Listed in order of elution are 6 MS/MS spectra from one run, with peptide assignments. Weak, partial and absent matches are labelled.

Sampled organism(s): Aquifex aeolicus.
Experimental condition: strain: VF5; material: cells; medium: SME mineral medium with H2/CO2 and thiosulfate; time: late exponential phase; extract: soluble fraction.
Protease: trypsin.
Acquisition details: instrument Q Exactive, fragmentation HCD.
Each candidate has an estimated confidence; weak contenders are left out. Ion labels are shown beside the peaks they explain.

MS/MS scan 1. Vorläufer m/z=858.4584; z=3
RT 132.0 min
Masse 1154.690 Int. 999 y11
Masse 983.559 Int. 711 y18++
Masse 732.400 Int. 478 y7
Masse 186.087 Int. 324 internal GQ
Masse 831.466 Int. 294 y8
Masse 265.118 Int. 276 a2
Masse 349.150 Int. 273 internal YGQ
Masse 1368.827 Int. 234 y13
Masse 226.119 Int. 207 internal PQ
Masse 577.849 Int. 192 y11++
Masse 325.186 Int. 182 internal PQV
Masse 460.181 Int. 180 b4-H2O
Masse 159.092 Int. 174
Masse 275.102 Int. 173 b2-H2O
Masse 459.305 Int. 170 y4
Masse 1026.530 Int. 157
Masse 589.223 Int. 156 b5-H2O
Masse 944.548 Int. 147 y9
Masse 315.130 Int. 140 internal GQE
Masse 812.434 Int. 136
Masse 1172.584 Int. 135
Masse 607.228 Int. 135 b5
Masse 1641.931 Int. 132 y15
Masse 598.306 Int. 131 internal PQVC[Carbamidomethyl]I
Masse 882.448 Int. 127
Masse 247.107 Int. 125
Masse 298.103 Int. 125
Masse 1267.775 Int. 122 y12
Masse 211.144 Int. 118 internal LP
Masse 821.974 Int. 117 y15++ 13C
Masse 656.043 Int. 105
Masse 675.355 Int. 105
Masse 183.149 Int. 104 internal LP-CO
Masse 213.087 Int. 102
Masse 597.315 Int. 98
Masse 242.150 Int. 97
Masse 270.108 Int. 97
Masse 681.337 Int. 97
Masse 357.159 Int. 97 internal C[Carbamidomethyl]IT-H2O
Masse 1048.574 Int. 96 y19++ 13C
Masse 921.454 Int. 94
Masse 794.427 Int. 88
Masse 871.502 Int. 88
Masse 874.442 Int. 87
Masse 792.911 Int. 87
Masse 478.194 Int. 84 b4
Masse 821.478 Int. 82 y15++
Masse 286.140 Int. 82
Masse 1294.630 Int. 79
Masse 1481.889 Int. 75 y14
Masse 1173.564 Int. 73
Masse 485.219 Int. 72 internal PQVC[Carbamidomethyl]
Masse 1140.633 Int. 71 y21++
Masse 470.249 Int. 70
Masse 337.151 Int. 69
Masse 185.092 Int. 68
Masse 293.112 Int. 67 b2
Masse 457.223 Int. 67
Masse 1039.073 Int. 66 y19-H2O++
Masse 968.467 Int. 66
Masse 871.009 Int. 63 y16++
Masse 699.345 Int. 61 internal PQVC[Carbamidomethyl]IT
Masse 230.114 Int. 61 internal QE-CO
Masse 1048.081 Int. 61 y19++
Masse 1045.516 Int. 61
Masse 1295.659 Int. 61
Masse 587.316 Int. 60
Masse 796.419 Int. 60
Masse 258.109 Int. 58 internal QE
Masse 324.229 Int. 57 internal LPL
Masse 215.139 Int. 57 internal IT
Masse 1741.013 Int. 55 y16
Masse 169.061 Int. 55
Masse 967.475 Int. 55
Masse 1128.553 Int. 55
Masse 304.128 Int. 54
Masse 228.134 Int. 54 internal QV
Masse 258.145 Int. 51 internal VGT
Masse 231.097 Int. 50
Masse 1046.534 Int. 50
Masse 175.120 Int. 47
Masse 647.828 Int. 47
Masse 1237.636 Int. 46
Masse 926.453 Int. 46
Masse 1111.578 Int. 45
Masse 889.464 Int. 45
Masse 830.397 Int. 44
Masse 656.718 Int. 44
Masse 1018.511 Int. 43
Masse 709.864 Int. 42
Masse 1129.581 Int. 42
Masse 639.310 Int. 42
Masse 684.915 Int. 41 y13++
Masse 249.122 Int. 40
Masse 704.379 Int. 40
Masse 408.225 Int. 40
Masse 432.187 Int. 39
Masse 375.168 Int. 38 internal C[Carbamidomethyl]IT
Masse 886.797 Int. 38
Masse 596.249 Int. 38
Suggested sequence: EYGQEPQVC[Carbamidomethyl]ITLPLLVGTDGVRK isolated at M+1
Chance of being right: 90%
Neutral mass: 2572.353 Da (M+1 peak)

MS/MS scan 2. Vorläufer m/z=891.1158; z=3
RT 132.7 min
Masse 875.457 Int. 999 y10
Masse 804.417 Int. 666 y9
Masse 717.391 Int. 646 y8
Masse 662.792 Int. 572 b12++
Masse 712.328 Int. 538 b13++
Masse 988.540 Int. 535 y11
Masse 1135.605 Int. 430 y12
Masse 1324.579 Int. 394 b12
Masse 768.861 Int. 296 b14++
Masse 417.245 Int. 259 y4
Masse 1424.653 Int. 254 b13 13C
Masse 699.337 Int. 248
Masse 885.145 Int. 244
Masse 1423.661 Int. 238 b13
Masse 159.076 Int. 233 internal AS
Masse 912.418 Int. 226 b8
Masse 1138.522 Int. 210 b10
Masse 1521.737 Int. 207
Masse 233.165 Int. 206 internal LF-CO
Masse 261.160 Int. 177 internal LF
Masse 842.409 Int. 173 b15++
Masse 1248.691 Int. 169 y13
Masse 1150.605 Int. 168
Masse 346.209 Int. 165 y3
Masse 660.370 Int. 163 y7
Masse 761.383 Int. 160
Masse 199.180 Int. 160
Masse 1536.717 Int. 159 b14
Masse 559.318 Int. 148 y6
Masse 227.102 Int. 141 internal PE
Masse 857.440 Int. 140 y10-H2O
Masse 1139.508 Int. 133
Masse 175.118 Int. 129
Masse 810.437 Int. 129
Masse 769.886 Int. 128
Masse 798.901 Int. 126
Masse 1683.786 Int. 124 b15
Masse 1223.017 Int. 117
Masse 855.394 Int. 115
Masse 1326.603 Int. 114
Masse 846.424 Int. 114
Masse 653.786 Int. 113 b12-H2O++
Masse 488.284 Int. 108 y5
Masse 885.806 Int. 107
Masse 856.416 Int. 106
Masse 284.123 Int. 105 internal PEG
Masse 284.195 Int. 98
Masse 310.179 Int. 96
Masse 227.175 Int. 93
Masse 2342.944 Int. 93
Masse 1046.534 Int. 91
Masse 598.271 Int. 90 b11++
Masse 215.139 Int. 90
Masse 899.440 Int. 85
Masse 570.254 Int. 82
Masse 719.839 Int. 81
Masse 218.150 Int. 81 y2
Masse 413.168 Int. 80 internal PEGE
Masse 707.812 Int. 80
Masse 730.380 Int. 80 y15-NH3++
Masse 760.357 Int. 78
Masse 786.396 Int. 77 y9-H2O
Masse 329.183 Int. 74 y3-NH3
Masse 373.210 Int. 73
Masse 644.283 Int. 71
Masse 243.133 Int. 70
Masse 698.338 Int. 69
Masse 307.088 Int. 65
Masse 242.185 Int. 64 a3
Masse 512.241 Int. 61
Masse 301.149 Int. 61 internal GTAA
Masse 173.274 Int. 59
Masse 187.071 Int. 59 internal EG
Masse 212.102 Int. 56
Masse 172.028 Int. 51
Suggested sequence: GLVEHFGD[Carbamidomethyl]PEGEVLFIASGTAAAQAK
Chance of being right: 25%
Competing matches: GLVEH[Carbamidomethyl]FGDPEGEVLFIASGTAAAQAK, probability 20%; GLVE[Carbamidomethyl]HFGDPEGEVLFIASGTAAAQAK, probability 15%
Same sequence; the site is what is uncertain.
Neutral mass: 2670.326 Da

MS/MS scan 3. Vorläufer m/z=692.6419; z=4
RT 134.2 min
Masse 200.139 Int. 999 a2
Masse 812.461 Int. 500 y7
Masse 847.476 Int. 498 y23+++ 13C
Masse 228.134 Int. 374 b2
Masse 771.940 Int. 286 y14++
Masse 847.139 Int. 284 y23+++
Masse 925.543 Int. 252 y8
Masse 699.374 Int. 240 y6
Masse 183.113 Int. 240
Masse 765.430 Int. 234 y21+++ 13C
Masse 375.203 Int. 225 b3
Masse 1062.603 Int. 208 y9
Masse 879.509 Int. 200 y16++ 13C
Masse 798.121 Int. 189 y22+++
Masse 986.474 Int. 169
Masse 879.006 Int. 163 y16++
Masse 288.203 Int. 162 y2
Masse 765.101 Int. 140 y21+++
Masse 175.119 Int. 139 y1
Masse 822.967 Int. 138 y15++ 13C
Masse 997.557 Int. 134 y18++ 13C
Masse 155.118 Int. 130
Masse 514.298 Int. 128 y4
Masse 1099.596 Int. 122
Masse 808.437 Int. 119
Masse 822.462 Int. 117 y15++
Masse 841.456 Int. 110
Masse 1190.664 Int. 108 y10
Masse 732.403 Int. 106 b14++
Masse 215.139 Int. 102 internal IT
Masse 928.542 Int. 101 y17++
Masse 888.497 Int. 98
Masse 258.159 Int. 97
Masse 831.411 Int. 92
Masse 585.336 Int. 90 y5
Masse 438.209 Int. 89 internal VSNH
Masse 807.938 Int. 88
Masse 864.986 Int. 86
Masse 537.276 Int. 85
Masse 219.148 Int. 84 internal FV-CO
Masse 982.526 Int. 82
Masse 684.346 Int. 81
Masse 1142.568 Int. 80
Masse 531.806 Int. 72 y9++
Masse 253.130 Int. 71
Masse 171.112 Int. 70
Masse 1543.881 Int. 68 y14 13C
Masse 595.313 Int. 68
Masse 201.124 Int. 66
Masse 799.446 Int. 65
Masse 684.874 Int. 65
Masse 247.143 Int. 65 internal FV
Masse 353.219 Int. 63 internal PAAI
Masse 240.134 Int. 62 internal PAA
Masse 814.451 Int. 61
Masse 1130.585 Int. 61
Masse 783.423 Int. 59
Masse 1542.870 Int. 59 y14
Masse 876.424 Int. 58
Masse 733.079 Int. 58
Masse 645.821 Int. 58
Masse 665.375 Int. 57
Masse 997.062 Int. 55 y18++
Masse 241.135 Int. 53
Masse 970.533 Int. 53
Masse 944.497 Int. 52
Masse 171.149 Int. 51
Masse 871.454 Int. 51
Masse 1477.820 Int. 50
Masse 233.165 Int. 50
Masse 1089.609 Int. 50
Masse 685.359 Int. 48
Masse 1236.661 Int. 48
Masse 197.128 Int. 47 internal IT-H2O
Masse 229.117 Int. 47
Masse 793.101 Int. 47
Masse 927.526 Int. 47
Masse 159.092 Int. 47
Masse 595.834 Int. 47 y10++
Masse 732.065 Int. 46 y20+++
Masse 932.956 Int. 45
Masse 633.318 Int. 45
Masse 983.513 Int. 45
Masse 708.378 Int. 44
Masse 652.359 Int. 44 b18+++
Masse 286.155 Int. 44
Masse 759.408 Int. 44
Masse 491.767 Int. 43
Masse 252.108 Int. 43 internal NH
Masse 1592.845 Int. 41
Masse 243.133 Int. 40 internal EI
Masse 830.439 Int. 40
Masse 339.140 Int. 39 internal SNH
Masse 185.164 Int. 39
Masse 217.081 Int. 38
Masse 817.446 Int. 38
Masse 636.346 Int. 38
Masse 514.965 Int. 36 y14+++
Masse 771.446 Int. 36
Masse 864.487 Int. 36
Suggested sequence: NLFVVSNHVITPAAIQHILNAPEIR isolated at M+1
Chance of being right: 99%
Neutral mass: 2766.538 Da (M+1 peak)

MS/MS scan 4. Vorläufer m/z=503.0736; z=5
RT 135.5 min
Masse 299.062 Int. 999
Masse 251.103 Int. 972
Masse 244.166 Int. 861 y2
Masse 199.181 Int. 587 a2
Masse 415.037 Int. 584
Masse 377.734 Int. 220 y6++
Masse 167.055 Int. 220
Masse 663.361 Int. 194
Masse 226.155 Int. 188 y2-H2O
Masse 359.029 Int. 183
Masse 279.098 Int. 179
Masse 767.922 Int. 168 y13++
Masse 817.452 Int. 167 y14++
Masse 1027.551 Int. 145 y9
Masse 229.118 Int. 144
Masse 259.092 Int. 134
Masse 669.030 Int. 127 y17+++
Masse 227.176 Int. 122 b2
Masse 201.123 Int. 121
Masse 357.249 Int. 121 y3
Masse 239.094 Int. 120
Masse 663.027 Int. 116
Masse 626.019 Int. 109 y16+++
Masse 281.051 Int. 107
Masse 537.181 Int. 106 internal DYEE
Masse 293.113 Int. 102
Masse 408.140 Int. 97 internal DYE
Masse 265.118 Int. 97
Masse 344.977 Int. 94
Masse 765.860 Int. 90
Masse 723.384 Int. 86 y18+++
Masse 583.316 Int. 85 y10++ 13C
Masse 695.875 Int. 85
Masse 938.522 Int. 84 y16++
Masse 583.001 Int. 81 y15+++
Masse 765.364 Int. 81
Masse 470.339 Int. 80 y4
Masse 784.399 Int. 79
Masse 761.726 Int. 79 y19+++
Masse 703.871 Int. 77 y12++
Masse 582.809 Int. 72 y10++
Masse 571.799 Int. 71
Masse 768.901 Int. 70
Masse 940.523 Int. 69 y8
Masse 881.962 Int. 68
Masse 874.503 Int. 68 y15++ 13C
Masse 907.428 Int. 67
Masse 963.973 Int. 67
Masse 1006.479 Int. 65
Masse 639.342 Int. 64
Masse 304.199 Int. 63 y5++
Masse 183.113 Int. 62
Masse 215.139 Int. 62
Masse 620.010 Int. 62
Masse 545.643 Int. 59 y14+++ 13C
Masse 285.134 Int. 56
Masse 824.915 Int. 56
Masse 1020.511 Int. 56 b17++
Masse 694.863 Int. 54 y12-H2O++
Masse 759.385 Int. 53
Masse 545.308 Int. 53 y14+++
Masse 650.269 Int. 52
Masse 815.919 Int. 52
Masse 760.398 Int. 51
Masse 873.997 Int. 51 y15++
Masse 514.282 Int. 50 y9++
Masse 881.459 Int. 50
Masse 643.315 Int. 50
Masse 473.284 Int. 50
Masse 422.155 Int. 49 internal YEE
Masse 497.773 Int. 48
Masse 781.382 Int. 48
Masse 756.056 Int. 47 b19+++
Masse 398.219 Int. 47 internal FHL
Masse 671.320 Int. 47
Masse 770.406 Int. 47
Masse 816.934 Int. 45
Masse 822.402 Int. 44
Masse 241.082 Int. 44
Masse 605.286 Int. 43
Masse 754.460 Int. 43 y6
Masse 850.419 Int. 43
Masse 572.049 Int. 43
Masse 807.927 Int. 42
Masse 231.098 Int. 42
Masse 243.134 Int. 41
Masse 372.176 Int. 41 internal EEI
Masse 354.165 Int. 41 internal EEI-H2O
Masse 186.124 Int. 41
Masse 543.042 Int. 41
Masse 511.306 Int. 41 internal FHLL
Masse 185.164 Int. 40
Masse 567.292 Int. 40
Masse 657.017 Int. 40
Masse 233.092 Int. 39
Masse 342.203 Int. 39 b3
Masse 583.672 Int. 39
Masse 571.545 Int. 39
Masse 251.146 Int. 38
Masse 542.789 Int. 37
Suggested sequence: ILDYEEIVKELHSADFHLLPK isolated at M+2
Chance of being right: 99%
Neutral mass: 2510.332 Da (M+2 peak)

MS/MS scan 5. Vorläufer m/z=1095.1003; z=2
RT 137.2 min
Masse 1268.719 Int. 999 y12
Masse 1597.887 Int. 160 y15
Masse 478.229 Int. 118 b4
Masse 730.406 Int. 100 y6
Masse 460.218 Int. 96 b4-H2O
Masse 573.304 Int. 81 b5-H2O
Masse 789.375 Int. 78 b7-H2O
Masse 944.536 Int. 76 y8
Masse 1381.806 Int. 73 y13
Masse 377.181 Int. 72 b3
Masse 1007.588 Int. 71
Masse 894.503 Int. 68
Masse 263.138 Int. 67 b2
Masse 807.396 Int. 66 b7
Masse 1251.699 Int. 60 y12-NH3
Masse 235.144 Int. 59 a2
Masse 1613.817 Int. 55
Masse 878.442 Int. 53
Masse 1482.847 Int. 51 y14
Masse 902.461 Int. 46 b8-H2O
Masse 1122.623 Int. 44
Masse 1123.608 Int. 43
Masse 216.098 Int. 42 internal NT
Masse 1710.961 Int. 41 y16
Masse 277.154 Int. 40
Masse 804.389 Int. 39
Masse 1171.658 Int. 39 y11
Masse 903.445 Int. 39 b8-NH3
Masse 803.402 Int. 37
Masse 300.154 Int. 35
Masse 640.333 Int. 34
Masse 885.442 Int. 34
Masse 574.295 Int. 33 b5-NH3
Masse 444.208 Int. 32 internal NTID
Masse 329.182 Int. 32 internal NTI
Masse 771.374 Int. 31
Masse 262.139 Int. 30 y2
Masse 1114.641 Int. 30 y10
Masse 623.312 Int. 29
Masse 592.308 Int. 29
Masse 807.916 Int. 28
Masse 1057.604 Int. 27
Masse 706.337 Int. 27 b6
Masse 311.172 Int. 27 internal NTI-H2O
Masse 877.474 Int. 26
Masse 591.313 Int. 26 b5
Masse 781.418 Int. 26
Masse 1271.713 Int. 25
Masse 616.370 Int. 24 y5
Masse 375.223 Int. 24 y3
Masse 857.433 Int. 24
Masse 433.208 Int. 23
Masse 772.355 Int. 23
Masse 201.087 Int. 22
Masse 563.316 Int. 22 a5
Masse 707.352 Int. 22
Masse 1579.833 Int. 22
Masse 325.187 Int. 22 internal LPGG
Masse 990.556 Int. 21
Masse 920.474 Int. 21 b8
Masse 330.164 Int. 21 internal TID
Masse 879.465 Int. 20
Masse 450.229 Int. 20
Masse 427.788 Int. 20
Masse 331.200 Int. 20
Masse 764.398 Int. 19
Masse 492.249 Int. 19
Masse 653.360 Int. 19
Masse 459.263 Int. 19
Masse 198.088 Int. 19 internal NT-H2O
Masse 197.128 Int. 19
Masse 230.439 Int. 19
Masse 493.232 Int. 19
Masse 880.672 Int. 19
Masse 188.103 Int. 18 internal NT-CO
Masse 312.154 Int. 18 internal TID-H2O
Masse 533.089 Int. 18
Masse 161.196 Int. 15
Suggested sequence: YVNTIDTLPGGITLNQLIDK isolated at M+1
Chance of being right: 99%
Neutral mass: 2188.186 Da (M+1 peak)

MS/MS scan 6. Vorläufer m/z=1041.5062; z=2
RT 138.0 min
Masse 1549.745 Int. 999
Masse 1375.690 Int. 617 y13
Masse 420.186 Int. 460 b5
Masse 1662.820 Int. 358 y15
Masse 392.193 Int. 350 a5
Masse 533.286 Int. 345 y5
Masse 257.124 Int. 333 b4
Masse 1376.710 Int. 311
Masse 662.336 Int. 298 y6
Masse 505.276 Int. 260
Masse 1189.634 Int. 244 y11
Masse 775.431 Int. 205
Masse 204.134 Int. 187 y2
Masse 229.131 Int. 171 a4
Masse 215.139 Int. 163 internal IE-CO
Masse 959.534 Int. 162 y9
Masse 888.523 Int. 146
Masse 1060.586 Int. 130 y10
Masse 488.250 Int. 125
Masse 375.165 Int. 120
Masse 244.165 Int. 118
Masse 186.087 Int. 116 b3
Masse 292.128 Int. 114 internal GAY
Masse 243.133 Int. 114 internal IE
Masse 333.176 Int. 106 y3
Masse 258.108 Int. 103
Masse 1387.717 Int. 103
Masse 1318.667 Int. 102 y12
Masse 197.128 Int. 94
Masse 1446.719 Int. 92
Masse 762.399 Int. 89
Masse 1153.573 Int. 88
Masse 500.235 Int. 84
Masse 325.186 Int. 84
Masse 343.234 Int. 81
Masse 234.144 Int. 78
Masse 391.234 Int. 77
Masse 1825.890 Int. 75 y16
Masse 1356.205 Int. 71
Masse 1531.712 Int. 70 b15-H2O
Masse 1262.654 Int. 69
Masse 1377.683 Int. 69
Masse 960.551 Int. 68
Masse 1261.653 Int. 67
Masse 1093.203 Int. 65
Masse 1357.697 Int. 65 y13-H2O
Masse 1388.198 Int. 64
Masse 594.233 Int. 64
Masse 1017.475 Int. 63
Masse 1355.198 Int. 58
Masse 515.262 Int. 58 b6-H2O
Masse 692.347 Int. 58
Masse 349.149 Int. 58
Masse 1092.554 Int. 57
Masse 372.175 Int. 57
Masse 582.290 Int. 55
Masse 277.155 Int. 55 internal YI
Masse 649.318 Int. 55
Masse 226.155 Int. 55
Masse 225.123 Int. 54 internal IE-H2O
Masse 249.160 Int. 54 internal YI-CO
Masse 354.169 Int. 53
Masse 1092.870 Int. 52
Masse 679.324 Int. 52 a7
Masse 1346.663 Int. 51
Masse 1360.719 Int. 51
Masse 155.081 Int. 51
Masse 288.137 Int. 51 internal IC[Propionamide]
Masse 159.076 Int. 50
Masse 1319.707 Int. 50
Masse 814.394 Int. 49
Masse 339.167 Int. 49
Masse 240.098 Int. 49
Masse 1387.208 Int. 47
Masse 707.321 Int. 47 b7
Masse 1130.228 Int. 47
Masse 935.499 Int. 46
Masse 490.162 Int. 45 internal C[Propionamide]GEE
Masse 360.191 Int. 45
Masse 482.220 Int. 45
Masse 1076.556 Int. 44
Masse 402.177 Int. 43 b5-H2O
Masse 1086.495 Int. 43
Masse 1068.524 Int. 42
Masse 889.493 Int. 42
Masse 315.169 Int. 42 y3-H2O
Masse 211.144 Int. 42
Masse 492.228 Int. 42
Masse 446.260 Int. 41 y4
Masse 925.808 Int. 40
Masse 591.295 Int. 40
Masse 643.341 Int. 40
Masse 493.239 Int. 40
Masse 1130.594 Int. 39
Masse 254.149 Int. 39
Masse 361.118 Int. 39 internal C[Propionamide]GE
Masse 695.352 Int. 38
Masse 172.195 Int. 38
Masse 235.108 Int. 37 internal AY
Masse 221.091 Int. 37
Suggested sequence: GAGAYIC[Propionamide]GEETALIESLEGK
Chance of being right: 75%
Neutral mass: 2080.998 Da